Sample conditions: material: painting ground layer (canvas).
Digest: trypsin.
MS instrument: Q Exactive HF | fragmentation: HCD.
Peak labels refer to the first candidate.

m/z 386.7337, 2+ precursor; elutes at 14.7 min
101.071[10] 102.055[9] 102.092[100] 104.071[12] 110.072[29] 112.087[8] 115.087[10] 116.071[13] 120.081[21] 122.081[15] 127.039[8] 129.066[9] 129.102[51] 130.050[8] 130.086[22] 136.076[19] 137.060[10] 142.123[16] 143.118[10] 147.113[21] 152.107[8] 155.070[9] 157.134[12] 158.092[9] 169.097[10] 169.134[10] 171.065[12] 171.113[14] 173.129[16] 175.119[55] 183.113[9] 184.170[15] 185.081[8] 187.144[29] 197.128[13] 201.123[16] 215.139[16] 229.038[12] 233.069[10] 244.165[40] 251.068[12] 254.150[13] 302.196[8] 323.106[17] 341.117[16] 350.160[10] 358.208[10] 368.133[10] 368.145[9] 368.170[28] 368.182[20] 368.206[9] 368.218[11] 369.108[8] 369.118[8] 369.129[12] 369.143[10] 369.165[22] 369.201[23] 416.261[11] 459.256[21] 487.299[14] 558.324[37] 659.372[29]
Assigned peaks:
y1	147.113
y2	244.165
y3	358.208
y4	459.256
y5	558.324
y6	659.372
b2	215.139
y1-H2O	129.102
y1-NH3	130.086
b2-H2O	197.128
a2	187.144
Interpretation: LTVTNPK, probability 0.99
Mods: none | Formula: C34H61N9O11 | Measured neutral mass: 771.453 Da | Termini: one end was not made by the enzyme | Order not shown by the fragments: none